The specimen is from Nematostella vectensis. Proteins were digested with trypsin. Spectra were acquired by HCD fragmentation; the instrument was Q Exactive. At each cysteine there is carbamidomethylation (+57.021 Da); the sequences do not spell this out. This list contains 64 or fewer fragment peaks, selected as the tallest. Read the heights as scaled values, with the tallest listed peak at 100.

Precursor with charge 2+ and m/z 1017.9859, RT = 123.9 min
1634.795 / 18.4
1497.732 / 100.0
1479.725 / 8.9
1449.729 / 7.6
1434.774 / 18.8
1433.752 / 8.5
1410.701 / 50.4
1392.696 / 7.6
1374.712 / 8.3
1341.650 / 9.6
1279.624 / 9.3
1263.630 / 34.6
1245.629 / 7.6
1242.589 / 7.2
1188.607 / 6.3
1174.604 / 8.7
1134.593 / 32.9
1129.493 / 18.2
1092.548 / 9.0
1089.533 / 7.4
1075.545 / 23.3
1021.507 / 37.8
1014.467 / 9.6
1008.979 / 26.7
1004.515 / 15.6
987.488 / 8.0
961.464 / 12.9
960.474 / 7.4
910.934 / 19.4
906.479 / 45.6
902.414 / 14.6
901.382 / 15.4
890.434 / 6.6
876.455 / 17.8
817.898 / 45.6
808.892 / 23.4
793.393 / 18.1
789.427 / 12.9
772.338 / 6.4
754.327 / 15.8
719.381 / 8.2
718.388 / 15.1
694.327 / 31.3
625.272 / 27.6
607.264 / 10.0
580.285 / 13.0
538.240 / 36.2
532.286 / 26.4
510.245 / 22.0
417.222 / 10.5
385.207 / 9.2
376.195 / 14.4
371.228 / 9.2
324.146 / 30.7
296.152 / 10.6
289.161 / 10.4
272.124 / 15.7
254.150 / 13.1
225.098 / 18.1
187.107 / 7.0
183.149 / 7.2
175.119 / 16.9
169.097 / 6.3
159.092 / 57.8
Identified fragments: 175.119 = y1, 289.161 = y2, 417.222 = y3, 580.285 = y4, 694.327 = y5, 793.393 = y6, 906.479 = y7, 1021.507 = y8, 1134.593 = y9, 1263.630 = y10, 1410.701 = y11, 1497.732 = y12, 1634.795 = y13, 817.898 = y13²⁺, 910.934 = y14²⁺, 960.474 = y15²⁺, 538.240 = b4, 625.272 = b5, 772.338 = b6, 901.382 = b7, 1014.467 = b8, 1129.493 = b9, 1242.589 = b10, 1341.650 = b11, 1245.629 = y10-H2O, 1392.696 = y11-H2O, 1479.725 = y12-H2O, 808.892 = y13-H2O²⁺, 607.264 = b5-H2O, 754.327 = b6-H2O, 187.107 = a2, 510.245 = a4, 1008.979 = precursor-H2O²⁺, 225.098 = int. HS, 296.152 = int. WH-CO, 324.146 = int. WH, 159.092 = imm. W
Best hit: DVWHSFELDLVNYQNR
Confidence: confident, 99%
Mods: none; Elemental formula: C92H131N25O28; Monoisotopic mass: 2033.9595 Da; Mass error: -1.1 ppm; Backbone bonds with an ion: 15 of 15; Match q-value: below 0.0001; Neutral mass: 2033.957 Da